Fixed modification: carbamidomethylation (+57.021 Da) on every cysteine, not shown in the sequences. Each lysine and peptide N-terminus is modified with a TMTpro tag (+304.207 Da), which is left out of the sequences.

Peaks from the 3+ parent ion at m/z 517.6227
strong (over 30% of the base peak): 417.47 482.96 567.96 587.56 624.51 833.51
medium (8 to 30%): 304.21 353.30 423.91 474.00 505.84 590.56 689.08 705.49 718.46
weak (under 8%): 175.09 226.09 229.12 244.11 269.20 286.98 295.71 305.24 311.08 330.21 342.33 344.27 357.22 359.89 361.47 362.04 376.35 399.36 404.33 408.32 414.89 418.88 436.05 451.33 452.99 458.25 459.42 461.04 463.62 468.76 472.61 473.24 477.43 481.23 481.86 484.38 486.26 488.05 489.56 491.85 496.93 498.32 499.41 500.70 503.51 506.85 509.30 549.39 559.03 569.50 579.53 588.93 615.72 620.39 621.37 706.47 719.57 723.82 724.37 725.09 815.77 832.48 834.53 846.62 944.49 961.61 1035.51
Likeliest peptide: ATLDQMAVLER (0.99)
Mods: only the fixed ones; Calculated mass: 1549.8459 Da; Precursor error: +0.3 ppm; Share of listed intensity explained: 82%; Backbone bonds with an ion: 9 of 10; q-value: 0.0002; From protein: Rootletin (Crocc, Q8CJ40); Location: 1590-1600; Organism: Mus musculus; Stretches of unproven order: A7-V8
Peaks accounted for: y1 (175.09) | y2 (304.21) | y5 (587.56) | y6 (718.46) | y6++ (359.89) | y7 (846.62) | y7++ (423.91) | y8++ (481.23) | b1 (376.35) | b2 (477.43) | b3 (590.56) | b4 (705.49) | b4++ (353.30) | b5 (833.51) | b6++ (482.96) | b8++ (567.96) | b9++ (624.51) | b10++ (689.08) | y4-H2O (498.32) | y4-NH3 (499.41) | b2-H2O (459.42) | b5-H2O++ (408.32) | b6-H2O++ (474.00) | b7-H2O++ (509.30) | b8-H2O++ (559.03) | b5++ or y3 (417.47) | b4 13C (706.47) | y6 13C (719.57) | b5 13C (834.53)

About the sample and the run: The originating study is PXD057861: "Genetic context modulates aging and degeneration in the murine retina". The analysed material came from Mus musculus. Half retinas extracted in methanol:acetonitrile:water, protein pellets resolubilized, reduced, alkylated, trypsin digested, C18 cleaned, TMTpro 16-plex labelled with pooled carrier; nanoLC 180 min on Orbitrap Eclipse with FAIMS, SPS MS3 real-time search, positive mode. Sample conditions: material: retina; mixed conditions: nine mouse strains at 4, 12 and 18 months, both sexes, plus pooled carrier channel. For digestion, trypsin was used. Mass spectrometer: Orbitrap Eclipse. Fragmentation method: CID. Fragments were measured at unit resolution, so match them within 0.5 m/z.